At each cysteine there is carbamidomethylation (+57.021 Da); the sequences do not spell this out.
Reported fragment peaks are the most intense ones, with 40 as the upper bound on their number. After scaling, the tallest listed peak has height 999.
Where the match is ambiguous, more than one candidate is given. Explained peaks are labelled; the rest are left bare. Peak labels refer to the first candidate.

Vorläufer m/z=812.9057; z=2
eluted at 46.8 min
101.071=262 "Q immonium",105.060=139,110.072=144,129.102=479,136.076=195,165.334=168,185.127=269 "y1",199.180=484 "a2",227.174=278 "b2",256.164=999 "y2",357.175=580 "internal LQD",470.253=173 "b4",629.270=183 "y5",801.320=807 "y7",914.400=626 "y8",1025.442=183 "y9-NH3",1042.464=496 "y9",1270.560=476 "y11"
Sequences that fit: {"LLQDLQLGDEEDAR[Label:13C(6)15N(4)]": "almost certain"}
Formula: C61[13C]6H111N15[15N]4O27
Monoisotopic mass: 1623.7979 Da
Protein match: Ribosome biogenesis protein BMS1 homolog (BMS1, Q14692)
Protein positions: 25-38
Species: Homo sapiens
Measured neutral mass: 1623.797 Da
Order taken from the database: G8-D9, E10-D12

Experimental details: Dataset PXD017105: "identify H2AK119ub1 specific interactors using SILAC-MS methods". Taxonomy: Homo sapiens. Experimental condition: strain: HEK293T; material: nuclear extract pull-down; extract: mononucleosome pull-down, in-gel digest; bait: H2AK119ub1 mononucleosome and unmodified H2A mononucleosome mixed. The proteins underwent trypsin digestion. The mass spectrometer used was Q Exactive, with HCD as the fragmentation method.